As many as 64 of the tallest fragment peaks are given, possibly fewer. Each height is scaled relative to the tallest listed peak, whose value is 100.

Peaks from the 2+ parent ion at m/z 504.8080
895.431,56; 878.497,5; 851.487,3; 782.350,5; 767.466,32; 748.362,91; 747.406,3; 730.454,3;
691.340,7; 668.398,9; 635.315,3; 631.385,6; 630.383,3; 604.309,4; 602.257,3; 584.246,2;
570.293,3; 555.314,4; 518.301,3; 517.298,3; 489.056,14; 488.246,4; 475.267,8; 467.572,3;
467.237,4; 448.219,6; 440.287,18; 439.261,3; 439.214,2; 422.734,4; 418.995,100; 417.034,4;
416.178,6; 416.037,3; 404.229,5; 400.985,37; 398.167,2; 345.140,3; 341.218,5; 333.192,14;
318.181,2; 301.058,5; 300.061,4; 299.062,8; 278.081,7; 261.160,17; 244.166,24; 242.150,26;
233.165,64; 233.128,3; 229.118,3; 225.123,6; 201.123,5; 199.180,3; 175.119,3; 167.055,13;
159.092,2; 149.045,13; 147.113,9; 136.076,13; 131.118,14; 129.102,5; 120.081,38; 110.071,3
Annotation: y1 (147.113), y2 (244.166), y4 (440.287), y5 (555.314), y6 (668.398), y7 (767.466), b2 (242.150), b3 (341.218), y1-H2O (129.102), y8-NH3 (878.497), y8-H2O 2+ (439.261), b2-NH3 (225.123)
Rank 1: LQVLDPVPK
Est. probability: 0.99
Calculated mass: 1007.6015 Da; Precursor mass error: -0.1 ppm; Backbone bonds with an ion: 6 of 8; From protein: CD48 antigen (CD48, P09326); Species: Homo sapiens; Stretches of unproven order: L1-Q2, P6-V7

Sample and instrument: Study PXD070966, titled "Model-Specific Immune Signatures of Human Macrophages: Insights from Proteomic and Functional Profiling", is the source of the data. The sample derives from Homo sapiens. Digest: trypsin. Mass spectrometer Orbitrap Exploris 480, fragmentation HCD.